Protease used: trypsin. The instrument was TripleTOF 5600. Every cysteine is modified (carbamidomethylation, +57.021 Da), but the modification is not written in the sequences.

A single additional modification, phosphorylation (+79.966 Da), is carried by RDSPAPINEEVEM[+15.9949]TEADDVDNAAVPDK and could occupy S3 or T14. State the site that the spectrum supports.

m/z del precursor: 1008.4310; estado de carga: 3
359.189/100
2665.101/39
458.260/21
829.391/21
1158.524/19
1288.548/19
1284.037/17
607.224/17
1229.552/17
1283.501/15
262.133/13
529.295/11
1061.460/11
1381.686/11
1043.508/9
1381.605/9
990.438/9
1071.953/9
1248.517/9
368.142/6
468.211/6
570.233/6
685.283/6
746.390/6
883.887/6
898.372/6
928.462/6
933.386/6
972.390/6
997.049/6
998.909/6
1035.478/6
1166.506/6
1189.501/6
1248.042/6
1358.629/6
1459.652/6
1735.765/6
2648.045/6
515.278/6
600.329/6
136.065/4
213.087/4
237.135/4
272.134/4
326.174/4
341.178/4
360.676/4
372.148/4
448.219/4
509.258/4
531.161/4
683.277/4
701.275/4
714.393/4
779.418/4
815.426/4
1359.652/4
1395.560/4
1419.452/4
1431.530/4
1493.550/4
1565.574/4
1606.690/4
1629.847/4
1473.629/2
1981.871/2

The site of modification is S3; the peptide is RDS[+79.9663]PAPINEEVEM[+15.9949]TEADDVDNAAVPDK. Ion evidence (b5 at 607.224, b10 at 1189.501 and b11 at 1288.548) fits S3, not T14.

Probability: 99%
Marked peaks: {"213.087": "int(PD)", "272.134": "b2", "341.178": "y3-H2O", "359.189": "y3", "372.148": "int(DNAA)", "458.260": "y4", "529.295": "y5", "600.329": "y6", "607.224": "b5", "829.391": "y8", "928.462": "y9", "933.386": "b16 2+", "1043.508": "y10", "1158.524": "y11", "1189.501": "b10", "1229.552": "y12", "1283.501": "b23 2+", "1288.548": "b11", "1358.629": "y13", "1381.605": "b25 2+", "1459.652": "y14", "1606.690": "y15", "1735.765": "y16", "2648.045": "b24-NH3", "2665.101": "b24"}